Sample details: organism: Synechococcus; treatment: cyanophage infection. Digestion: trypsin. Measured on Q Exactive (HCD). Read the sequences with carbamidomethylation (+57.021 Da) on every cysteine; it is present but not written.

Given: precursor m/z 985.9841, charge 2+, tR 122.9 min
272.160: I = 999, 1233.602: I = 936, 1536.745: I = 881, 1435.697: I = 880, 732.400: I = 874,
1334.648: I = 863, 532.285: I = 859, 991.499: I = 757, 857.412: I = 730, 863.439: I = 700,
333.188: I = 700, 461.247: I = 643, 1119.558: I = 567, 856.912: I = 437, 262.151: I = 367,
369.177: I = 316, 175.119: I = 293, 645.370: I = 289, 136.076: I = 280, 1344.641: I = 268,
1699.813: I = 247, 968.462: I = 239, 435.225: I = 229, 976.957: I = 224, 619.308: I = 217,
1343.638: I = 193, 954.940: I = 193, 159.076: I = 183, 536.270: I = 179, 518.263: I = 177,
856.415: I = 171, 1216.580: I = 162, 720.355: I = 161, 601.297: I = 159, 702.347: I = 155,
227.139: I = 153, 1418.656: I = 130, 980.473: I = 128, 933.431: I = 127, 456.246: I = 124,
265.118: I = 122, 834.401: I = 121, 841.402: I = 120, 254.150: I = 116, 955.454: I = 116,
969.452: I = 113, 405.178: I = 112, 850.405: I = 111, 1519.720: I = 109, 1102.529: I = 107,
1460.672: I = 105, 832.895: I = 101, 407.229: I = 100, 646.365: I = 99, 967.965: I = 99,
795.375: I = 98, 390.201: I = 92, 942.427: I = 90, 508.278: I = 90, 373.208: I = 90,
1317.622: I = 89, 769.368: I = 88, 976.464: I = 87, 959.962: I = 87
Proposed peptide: SAIYTTTNQQMSLAQASR (prob. 99%)
Modifications: none | Precursor error: +0.5 ppm | Precursor neutral mass: 1969.954 Da
Ions assigned:
175.119 y1
262.151 y2
333.188 y3
461.247 y4
532.285 y5
645.370 y6
732.400 y7
863.439 y8
991.499 y9
1119.558 y10
1233.602 y11
1334.648 y12
1435.697 y13
1536.745 y14
1699.813 y15
850.405 y15^2
159.076 b2
272.160 b3
435.225 b4
536.270 b5
980.473 b9
1102.529 y10-17
1216.580 y11-17
1317.622 y12-17
1519.720 y14-17
841.402 y15-18^2
254.150 b3-18
518.263 b5-18
619.308 b6-18
720.355 b7-18
834.401 b8-18
407.229 a4
508.278 a5
265.118 internal YT
136.076 Imm-Y